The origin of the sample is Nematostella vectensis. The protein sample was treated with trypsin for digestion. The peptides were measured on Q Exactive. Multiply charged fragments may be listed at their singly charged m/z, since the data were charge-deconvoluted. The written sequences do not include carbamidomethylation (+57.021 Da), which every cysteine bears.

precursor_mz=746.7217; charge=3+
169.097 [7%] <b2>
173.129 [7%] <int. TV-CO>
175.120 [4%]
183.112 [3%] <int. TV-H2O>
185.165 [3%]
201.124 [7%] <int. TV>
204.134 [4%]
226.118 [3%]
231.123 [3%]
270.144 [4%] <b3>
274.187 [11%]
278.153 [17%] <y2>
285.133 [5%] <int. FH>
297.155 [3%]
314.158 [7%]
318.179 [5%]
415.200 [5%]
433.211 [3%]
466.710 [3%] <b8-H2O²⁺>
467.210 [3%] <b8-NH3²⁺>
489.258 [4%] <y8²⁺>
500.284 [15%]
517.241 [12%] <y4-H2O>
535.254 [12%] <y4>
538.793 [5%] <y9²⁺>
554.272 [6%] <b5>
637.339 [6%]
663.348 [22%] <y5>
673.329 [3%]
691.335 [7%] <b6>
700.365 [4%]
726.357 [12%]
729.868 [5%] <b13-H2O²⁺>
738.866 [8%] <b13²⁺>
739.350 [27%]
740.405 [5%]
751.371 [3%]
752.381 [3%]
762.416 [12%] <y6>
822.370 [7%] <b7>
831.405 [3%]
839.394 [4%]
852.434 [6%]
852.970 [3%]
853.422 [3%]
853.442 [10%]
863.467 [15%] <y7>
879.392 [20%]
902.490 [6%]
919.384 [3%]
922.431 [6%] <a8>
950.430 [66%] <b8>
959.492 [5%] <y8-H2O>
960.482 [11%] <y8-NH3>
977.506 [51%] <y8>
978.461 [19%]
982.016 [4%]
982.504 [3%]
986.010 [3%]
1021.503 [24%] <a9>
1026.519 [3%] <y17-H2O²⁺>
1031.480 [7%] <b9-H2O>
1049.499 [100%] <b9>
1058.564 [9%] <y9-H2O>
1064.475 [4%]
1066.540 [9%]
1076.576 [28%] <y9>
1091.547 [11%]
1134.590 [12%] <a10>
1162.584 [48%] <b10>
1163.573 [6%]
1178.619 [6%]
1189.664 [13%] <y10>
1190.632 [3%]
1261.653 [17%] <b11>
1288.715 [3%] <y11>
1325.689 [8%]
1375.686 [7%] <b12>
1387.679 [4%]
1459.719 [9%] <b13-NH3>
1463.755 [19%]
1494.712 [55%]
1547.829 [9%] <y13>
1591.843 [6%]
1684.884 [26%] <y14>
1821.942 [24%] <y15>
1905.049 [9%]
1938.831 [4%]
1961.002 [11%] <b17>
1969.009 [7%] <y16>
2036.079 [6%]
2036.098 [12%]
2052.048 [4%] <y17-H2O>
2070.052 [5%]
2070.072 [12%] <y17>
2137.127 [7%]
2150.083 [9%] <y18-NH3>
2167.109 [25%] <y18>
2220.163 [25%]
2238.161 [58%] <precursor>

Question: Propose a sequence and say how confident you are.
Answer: APTFHHMQVLVNTVKQEMK
Est. probability: 99%
Other contenders: none

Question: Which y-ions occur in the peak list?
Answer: y2, y4, y5, y6, y7, y8, y9, y10, y11, y13, y14, y15, y16, y17 and y18.

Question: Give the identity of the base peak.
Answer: The signal at m/z 1049.499 corresponds to b9, namely the first 9 residues (APTFHHMQV), charge 1+.